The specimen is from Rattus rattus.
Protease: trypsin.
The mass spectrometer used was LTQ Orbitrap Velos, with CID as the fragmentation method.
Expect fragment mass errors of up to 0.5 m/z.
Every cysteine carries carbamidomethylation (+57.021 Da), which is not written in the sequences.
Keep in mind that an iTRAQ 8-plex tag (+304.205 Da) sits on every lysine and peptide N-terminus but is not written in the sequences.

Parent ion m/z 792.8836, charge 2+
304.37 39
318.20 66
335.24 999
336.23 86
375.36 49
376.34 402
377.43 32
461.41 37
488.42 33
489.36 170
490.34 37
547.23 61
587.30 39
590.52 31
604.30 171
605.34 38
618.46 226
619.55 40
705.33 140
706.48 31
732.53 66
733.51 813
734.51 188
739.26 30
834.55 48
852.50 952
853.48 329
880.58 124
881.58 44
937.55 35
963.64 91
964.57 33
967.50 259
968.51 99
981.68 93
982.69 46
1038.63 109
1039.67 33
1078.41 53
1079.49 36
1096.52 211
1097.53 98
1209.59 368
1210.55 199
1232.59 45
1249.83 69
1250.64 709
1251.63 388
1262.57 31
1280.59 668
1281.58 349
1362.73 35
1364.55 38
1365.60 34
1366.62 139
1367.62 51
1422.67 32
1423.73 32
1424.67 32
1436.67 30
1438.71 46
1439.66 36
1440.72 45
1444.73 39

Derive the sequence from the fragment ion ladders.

The precursor sits at m/z 792.8836 with charge 2+, so the neutral mass is 1583.753 Da.

y ladder from the C-terminus, baseline water + proton = 19.018:
y2 335.24: +316.22 = possibly C(+57.02) + R (order not shown)
y4 547.23: +211.99 = possibly D + P, or L/I + V (order not shown)
y5 604.30: +57.07 = G
y6 705.33: +101.03 = T
y7 852.50: +147.17 = F
y8 967.50: +115.00 = D
y9 1096.52: +129.02 = E
y10 1209.59: +113.07 = L/I
From the final y ion to the full peptide (MH+): 375.17 = A with the terminal +304.21

b series, read from the N-terminus, beginning at a proton (1.007):
b1 376.34: +375.33 = A with the terminal +304.21
b2 489.36: +113.02 = L/I
b3 618.46: +129.10 = E
b4 733.51: +115.05 = D
b5 880.58: +147.07 = F
b6 981.68: +101.10 = T
b7 1038.63: +56.95 = G
b9 1250.64: +212.01 = possibly D + P, or L/I + V (order not shown)
Going from the last b ion to the whole peptide (MH+ minus water): 316.11 = possibly C(+57.02) + R (order not shown)

Combined: ALEDFTG<212.01><316.22>. These steps give only the mass of each gap. L stands for leucine or isoleucine, which have the same mass.

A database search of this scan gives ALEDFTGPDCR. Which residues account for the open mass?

PD accounts for the 212.01 gap (calc. 212.080).
C(cam)R accounts for the 316.22 gap (calc. 316.132).
Calculated mass 1583.756 Da; observed 1583.753 Da.

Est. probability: 0.99
Assigned peaks: 318.20 (y2-NH3); 335.24 (y2); 376.34 (b1); 377.43 (b1 isotope); 461.41 (a2); 489.36 (b2); 490.34 (b2 isotope); 547.23 (y4); 587.30 (y5-NH3); 590.52 (a3); 604.30 (y5); 618.46 (b3); 619.55 (b3 isotope); 705.33 (y6); 706.48 (y6 isotope); 733.51 (b4); 734.51 (b4 isotope); 834.55 (y7-H2O); 852.50 (y7); 853.48 (y7 isotope); 880.58 (b5); 881.58 (b5 isotope); 963.64 (b6-H2O); 964.57 (b6-H2O isotope); 967.50 (y8); 968.51 (y8 isotope); 981.68 (b6); 982.69 (b6 isotope); 1038.63 (b7); 1039.67 (b7 isotope); 1078.41 (y9-H2O); 1096.52 (y9); 1097.53 (y9 isotope); 1209.59 (y10); 1210.55 (y10 isotope); 1250.64 (b9); 1251.63 (b9 isotope)